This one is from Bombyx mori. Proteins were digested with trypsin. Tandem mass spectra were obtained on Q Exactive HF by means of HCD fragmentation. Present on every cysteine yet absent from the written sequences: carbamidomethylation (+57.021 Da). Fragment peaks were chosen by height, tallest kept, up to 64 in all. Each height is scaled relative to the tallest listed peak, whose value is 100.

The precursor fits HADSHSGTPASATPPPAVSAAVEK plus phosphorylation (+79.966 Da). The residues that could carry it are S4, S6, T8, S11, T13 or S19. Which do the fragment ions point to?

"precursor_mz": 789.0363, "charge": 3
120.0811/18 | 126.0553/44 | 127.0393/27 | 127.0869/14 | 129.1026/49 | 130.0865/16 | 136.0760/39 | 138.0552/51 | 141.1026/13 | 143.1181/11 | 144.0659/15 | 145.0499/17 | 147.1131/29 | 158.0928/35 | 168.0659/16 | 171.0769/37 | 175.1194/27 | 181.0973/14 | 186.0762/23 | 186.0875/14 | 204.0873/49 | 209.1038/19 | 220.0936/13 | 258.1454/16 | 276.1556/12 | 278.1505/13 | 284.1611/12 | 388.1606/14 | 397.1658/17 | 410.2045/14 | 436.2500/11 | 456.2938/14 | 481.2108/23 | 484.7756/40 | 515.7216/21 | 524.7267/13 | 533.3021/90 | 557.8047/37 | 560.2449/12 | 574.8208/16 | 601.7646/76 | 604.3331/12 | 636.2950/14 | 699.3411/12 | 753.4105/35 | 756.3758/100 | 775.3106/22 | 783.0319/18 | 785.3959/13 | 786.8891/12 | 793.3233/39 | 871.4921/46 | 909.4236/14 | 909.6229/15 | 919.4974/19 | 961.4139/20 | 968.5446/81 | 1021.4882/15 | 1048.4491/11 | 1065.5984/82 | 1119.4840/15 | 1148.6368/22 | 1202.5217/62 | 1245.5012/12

The assignment to T13 agrees with b11²⁺ at 524.7267, b12²⁺ at 560.2449 and b12 at 1119.4840, while the assignment to S11 does not. Supporting ion data: b10²⁺ at 481.2108, b8 at 793.3233 and b10 at 961.4139. Fit: T13, not T8. Ion(s) y11²⁺ at 533.3021, y10 at 968.5446 and y11 at 1065.5984: match for T13, no match for S19. Modification site T13, peptide HADSHSGTPASAT[+79.9663]PPPAVSAAVEK.

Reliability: almost certain
Peak annotations: {"y1 +K": 147.1131, "y2 +E": 276.1556, "y6": 604.3331, "y9 +PAV": 871.4921, "y9²⁺": 436.2500, "y10 +P": 968.5446, "y10²⁺": 484.7756, "y11 +P": 1065.5984, "y11²⁺": 533.3021, "y16²⁺": 786.8891, "y21²⁺": 1021.4882, "b2 +HA": 209.1038, "b8": 793.3233, "b8²⁺": 397.1658, "b10 +PA": 961.4139, "b10²⁺": 481.2108, "b11 +S": 1048.4491, "b11²⁺": 524.7267, "b12 +A": 1119.4840, "b12²⁺": 560.2449, "y1-H2O": 129.1026, "y1-NH3": 130.0865, "y2-H2O": 258.1454, "y12-H3PO4": 1148.6368, "y12-H3PO4²⁺": 574.8208, "b8-H2O": 775.3106, "b8-H2O²⁺": 388.1606, "b11-H2O²⁺": 515.7216, "b13-H3PO4": 1202.5217, "b13-H3PO4²⁺": 601.7646, "parent-H3PO4³⁺": 756.3758, "parent-H2O³⁺": 783.0319}